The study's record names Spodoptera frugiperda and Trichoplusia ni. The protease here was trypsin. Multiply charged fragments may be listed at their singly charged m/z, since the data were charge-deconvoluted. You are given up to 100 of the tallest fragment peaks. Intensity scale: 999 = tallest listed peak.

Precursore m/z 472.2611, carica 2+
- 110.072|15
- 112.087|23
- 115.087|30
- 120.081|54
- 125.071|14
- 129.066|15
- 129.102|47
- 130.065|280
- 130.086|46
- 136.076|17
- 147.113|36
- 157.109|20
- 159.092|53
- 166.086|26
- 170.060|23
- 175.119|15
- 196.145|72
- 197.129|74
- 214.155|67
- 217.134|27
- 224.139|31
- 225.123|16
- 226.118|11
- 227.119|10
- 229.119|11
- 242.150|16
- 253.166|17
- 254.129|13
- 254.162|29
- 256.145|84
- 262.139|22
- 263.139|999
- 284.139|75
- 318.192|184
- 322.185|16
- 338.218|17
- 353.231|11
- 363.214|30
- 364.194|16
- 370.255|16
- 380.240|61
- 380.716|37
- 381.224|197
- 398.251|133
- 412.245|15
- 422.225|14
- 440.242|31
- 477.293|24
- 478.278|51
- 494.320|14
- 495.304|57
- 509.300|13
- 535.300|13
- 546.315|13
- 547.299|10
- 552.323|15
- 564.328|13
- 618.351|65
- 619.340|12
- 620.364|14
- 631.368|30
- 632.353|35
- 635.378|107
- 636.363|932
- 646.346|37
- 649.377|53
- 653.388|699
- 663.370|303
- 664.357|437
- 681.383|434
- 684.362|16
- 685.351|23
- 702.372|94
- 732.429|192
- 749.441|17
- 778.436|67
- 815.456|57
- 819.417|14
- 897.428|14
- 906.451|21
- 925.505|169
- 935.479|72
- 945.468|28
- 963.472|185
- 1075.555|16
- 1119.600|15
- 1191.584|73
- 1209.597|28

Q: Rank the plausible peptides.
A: QLRPWPF
Match confidence: almost certain

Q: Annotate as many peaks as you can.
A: 166.086 y1, 263.139 y2, 702.372 y5, 815.456 y6, 242.150 b2, 398.251 b3, 495.304 b4, 681.383 b5, 778.436 b6, 685.351 y5-NH3, 224.139 b2-H2O, 225.123 b2-NH3, 380.240 b3-H2O, 381.224 b3-NH3, 477.293 b4-H2O, 478.278 b4-NH3, 663.370 b5-H2O, 664.357 b5-NH3, 380.716 b6-H2O 2+, 214.155 a2, 370.255 a3, 653.388 a5, 254.162 RP internal, 256.145 PW-CO internal, 284.139 PW internal, 440.242 RPW internal, 112.087 immonium R-NH3, 120.081 immonium F, 159.092 immonium W